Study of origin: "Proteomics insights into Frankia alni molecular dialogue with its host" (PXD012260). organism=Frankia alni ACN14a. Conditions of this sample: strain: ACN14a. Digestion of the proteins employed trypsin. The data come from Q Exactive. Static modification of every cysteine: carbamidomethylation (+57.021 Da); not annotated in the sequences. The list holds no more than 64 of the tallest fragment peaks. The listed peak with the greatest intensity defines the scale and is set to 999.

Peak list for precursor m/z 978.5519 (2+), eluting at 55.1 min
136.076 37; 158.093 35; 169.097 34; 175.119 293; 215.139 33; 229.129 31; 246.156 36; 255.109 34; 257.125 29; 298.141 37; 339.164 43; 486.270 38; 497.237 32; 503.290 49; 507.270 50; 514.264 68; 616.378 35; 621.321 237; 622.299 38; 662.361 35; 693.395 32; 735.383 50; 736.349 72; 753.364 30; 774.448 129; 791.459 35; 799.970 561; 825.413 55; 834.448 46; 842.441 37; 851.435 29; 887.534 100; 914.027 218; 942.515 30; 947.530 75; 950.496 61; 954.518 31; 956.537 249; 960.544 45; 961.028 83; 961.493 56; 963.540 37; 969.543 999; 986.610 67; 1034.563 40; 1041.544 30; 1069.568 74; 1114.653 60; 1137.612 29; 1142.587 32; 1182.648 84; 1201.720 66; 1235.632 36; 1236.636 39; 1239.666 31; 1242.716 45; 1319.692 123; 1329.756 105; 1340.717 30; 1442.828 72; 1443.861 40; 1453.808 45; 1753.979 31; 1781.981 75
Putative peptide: ELDRLSQQVLGTLGTVAR 0.99
Formula: C83H146N26O28; Theoretical neutral mass: 1955.0800 Da; Precursor error: +4.7 ppm; Cleavages seen: 14 of 17; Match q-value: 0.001; Source protein: Molecular chaperone Hsp18 (Small heat shock protein) (Hsp18, Q0RIJ5); Observed mass: 1955.089 Da; Residues whose order the peaks leave open: L2-D3, G14-V16
Fragment matches:
y1-NH3	158.093
y1	175.119
a2	215.139
y2-NH3	229.129
y2	246.156
int QQ	257.125
y5-NH3	486.270
b4-NH3	497.237
y5	503.290
b4	514.264
y6	616.378
y8	774.448
y15-NH3^2+	791.459
y15^2+	799.970
b7-NH3	825.413
b7	842.441
y9	887.534
y17^2+	914.027
precursor-H2O^2+	969.543
y10	986.610
b9	1069.568
y11	1114.653
b10	1182.648
b11	1239.666
y12	1242.716
y13	1329.756
b12	1340.717
y14	1442.828
b13	1453.808
a17	1753.979
b17	1781.981